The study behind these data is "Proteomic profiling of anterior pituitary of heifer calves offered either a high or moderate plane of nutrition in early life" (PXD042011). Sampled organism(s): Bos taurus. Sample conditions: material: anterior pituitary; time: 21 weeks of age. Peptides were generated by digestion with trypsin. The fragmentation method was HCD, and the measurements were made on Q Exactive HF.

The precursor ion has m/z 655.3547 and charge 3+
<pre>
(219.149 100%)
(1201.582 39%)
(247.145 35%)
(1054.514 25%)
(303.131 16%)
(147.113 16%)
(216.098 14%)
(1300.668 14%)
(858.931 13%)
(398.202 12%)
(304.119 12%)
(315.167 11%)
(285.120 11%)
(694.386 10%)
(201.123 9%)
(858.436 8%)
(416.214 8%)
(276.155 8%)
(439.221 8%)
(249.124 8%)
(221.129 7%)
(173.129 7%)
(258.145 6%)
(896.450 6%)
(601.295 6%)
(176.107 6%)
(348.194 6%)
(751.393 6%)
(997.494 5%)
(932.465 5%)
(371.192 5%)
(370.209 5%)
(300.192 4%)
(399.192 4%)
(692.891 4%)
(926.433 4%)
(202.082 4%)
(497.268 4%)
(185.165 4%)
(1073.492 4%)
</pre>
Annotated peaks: y1+ = 147.11 | y2+ = 276.16 | b2+ = 216.10 | b3+ = 303.13 | b4+ = 416.21 | y2-H2O+ = 258.15 | y3-H2O+ = 315.17 | b3-H2O+ = 285.12 | b4-H2O+ = 398.20 | b5-H2O+ = 497.27 | int. SIV = 300.19 | int. FSL = 348.19
Call: [Carbamidomethyl]-GTSIVVPEPLHFSLPGEK, low